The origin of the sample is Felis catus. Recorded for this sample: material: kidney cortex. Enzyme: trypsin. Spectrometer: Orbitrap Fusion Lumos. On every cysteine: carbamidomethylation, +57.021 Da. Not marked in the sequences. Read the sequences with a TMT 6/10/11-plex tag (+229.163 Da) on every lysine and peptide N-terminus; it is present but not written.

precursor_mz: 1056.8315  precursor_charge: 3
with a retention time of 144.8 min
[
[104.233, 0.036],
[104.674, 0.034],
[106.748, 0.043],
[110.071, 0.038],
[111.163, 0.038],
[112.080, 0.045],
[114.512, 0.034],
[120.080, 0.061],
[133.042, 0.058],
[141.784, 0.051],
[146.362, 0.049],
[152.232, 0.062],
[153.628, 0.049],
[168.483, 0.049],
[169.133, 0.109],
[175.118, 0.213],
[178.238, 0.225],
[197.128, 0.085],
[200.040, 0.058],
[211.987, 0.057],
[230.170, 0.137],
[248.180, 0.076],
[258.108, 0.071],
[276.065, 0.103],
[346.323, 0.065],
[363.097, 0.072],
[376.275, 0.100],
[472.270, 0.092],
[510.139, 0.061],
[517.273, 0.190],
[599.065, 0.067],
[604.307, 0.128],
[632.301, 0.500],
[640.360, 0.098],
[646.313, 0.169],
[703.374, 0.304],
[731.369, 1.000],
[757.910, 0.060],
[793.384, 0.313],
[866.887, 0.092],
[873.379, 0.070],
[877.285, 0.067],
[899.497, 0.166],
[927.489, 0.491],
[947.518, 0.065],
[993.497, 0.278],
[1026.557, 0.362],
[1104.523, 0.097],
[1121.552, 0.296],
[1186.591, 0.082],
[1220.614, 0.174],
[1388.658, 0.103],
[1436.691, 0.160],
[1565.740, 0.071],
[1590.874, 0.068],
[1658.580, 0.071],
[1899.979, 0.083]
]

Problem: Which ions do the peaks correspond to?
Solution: 175.118 (y1); 517.273 (y4); 646.313 (y5); 793.384 (y6); 993.497 (y8); 1121.552 (y9); 1220.614 (y10); 1436.691 (y12); 1565.740 (y13); 472.270 (b3); 632.301 (b4); 731.369 (b5); 927.489 (b7); 1026.557 (b8); 1186.591 (b9); 1388.658 (b11); 1104.523 (y9-NH3); 604.307 (a4); 703.374 (a5); 899.497 (a7); 169.133 (int(VP-CO)); 197.128 (int(VP)); 258.108 (int(QE)); 276.065 (int(CD)); 363.097 (int(CDS)); 120.080 (immonium F); 133.042 (immonium C(cam)); 230.170 (whole tag)

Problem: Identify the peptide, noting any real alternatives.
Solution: GGQCVPVVCDSSQESEVQSLFEQVDR
Posterior probability: 99%

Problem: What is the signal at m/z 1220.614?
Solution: The identity of the m/z 1220.614 peak is y10: the last 10 residues (VQSLFEQVDR), charge 1+.

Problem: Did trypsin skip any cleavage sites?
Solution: No missed cleavages.

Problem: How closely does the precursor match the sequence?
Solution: Calc. m/z 1056.8307, error +0.8 ppm.

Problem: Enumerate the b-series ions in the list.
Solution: b3, b4, b5, b7, b8, b9 and b11.